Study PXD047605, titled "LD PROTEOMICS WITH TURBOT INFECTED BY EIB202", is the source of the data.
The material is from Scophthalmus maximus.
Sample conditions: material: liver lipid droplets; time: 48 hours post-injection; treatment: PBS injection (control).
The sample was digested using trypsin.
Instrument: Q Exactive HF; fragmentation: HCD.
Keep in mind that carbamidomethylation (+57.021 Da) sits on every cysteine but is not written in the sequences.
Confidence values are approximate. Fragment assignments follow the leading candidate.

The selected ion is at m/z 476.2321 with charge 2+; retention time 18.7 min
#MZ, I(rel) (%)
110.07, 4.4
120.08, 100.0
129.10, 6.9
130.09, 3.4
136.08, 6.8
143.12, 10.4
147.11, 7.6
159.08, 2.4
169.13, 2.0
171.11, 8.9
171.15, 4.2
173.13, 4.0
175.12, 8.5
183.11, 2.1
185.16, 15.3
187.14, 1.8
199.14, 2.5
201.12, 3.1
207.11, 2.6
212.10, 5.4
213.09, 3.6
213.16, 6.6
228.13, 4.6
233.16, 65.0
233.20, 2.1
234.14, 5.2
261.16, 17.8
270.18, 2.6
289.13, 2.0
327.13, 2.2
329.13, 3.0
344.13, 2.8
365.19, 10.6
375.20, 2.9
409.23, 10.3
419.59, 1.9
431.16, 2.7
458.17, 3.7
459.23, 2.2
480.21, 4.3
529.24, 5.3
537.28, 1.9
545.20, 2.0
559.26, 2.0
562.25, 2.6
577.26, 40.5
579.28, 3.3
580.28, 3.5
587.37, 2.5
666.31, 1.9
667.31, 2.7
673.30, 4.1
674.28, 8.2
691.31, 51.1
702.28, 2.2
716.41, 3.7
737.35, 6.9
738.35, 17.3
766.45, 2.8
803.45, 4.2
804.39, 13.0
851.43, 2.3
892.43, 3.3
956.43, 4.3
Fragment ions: 120.08: imm(F) | 129.10: y1-18 | 130.09: y1-17 | 147.11: y1 | 212.10: int NP | 213.09: int PD | 228.13: int LN | 233.16: a2 | 234.14: y2 | 261.16: b2 | 289.13: y5^2 | 327.13: int NPD | 344.13: int PDM | 365.19: y3 | 375.20: b3 | 431.16: int PDMS | 458.17: int NPDM | 480.21: y4 | 559.26: y5-18 | 577.26: y5 | 673.30: y6-18 | 674.28: y6-17 | 691.31: y6 | 804.39: y7
Peptide: FLNPDMSK
Posterior probability: 99%
Modifications: none
Molecular formula: C42H66N10O13S
Theoretical neutral mass: 950.4532 Da
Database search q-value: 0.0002
Neutral mass: 950.450 Da
Residues whose order the peaks leave open: none